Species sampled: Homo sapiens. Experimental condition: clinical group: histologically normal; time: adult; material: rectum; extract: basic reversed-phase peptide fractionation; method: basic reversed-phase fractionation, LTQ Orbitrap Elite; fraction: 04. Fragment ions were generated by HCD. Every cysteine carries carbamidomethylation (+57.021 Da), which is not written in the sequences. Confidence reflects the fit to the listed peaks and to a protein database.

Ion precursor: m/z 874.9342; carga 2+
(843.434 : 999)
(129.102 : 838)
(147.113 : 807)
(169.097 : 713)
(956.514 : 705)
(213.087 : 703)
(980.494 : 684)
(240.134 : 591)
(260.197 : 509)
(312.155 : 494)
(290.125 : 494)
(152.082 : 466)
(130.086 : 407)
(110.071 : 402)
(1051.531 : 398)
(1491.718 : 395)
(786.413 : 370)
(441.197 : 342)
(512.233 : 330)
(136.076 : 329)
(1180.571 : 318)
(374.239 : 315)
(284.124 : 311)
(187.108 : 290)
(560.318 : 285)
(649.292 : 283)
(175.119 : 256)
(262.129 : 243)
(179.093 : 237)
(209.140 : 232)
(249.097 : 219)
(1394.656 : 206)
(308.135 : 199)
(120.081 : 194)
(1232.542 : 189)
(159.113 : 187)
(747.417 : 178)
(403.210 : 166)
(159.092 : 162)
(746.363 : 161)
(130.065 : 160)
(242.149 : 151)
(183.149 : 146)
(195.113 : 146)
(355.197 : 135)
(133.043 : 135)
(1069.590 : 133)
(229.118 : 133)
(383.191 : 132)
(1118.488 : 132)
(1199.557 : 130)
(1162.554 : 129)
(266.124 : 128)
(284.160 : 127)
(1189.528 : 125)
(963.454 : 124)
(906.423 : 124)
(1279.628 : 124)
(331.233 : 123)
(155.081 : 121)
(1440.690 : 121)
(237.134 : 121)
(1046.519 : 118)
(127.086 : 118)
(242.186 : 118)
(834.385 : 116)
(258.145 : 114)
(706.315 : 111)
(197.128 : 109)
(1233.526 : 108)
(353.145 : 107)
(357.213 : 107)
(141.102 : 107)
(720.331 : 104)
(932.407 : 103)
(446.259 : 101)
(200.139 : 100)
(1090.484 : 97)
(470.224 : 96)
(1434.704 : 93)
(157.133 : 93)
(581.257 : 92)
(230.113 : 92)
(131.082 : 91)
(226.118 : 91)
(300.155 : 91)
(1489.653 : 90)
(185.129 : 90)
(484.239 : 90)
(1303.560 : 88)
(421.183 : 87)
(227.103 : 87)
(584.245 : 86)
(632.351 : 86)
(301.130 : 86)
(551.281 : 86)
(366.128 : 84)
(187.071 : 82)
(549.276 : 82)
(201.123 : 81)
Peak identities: 147.113 y1 +K, 260.197 y2 +L, 374.239 y3 +N, 560.318 y4 +W, 786.413 y6 +PE, 843.434 y7 +G, 980.494 y8 +H, 1051.531 y9 +A, 1180.571 y10 +E, 1394.656 y12 +DV, 1491.718 y13 +P, 746.363 y13(2+), 187.108 b2 +VS, 258.145 b3 +A, 355.197 b4 +P, 470.224 b5 +D, 906.423 b9, 963.454 b10 +G, 129.102 y1-H2O, 130.086 y1-NH3, 242.186 y2-H2O, 357.213 y3-NH3, 1162.554 y10-H2O, 169.097 b2-H2O, 240.134 b3-H2O, 551.281 b6-H2O, 159.113 a2, 127.086 GP-CO internal, 155.081 GP internal, 201.123 VE-CO internal, 213.087 PD internal, 227.103 PE internal, 229.118 VE internal, 266.124 AHG internal, 284.124 APD internal, 300.155 VEA internal, 301.130 WN internal, 312.155 PDV internal, 383.191 APDV internal, 421.183 HGPE internal, 441.197 PDVE internal, 512.233 PDVEA internal, 649.292 PDVEAH internal, 110.071 immonium H, 159.092 immonium W
Call: VSAPDVEAHGPEWNLK
ID confidence: 99%
Mods: none; Explained intensity: 61%; Protein's organism: Homo sapiens; Measured neutral mass: 1747.854 Da; Residues whose order the peaks leave open: V1-S2, P11-E12